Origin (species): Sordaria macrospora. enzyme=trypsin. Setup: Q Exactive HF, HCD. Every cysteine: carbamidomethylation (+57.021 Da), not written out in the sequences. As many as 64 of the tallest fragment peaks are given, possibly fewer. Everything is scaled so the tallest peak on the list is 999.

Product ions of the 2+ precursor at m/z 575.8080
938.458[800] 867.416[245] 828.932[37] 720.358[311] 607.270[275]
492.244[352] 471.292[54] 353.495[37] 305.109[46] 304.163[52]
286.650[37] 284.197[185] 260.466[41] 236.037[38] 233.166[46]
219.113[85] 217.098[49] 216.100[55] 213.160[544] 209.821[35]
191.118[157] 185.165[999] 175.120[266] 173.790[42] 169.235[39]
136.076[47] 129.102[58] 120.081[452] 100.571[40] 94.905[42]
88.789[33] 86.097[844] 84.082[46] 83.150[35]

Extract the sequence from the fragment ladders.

Given a precursor m/z of 575.8080 and a charge of 2+, the neutral mass equals 1149.601 Da.

y-ion ladder, read starting at the C-terminus, from H2O plus a proton (19.018):
y1 175.120: +156.102 = R
y2 304.163: +129.043 = E
y4 492.244: +188.081 = a gap that could be G + M, or S + T
y5 607.270: +115.026 = D
y6 720.358: +113.088 = L/I
y7 867.416: +147.058 = F
y8 938.458: +71.042 = A
Remaining mass between the last y ion and MH+: 212.15 = a gap that could be L/I + V

b ions: N-terminus first, starting mass one proton (1.007):
b2 213.160: +212.153 = a gap that could be L/I + V
b3 284.197: +71.037 = A

Combined: [gap 212.153]AFLD[gap 188.081]ER. These steps give only the mass of each gap. Each L may be isoleucine.

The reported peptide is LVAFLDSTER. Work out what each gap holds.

LV weighs 212.152, for the gap of 212.153.
ST weighs 188.080, for the gap of 188.081.
The whole peptide comes to 1149.603 Da, against 1149.601 measured.

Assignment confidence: 99%
Matched peaks: 175.120 is y1, 304.163 is y2, 492.244 is y4, 607.270 is y5, 720.358 is y6, 867.416 is y7, 938.458 is y8, 213.160 is b2, 284.197 is b3, 185.165 is a2, 191.118 is int(AF-CO), 219.113 is int(AF), 86.097 is Imm-L/I, 120.081 is Imm-F